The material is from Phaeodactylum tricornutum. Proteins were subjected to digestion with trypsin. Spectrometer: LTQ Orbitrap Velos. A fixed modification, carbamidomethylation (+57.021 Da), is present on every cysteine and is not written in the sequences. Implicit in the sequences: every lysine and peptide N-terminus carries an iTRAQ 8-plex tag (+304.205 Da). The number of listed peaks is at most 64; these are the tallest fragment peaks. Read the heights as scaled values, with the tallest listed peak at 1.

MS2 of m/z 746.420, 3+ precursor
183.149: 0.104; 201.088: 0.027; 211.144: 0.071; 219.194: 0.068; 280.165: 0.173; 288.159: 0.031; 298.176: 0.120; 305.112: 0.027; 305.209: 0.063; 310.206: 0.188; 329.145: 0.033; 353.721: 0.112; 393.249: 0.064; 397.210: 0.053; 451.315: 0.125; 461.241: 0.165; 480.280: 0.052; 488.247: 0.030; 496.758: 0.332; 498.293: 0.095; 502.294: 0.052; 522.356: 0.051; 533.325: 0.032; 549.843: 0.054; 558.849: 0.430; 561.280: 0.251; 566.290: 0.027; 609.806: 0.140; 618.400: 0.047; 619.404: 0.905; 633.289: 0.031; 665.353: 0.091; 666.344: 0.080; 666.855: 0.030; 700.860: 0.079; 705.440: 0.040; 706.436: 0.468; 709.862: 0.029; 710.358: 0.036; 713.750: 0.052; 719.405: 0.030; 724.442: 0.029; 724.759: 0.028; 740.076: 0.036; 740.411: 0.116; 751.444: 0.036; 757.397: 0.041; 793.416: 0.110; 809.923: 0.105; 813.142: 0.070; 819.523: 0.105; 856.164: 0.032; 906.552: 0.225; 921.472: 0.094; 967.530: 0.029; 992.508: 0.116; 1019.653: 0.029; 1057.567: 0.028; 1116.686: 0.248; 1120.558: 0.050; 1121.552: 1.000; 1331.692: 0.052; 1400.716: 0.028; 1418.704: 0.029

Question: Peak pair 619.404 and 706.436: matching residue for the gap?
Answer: The difference is 87.032, which corresponds to serine (S), residue mass 87.032.

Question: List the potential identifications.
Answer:
- NM(ox)VQQAQ(deam)PISLSPAK [99%]

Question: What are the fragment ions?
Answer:
* 183.149 = int(PI-CO)
* 201.088 = int(AQ(deam))
* 211.144 = int(PI)
* 280.165 = int(PIS-H2O)
* 298.176 = int(PIS)
* 305.209 = whole tag
* 310.206 = y3++
* 329.145 = int(QAQ(deam))
* 353.721 = y4++
* 451.315 = y1
* 498.293 = int(PISLS)
* 502.294 = b2-CH4SO
* 522.356 = y2
* 549.843 = y8-H2O++
* 558.849 = y8++
* 566.290 = b2
* 619.404 = y3
* 665.353 = b3
* 706.436 = y4
* 740.411 = prec-H2O+++
* 793.416 = b4
* 819.523 = y5
* 906.552 = y6
* 921.472 = b5
* 992.508 = b6
* 1116.686 = y8
* 1121.552 = b7
* 1331.692 = b9
* 1400.716 = b10-H2O
* 1418.704 = b10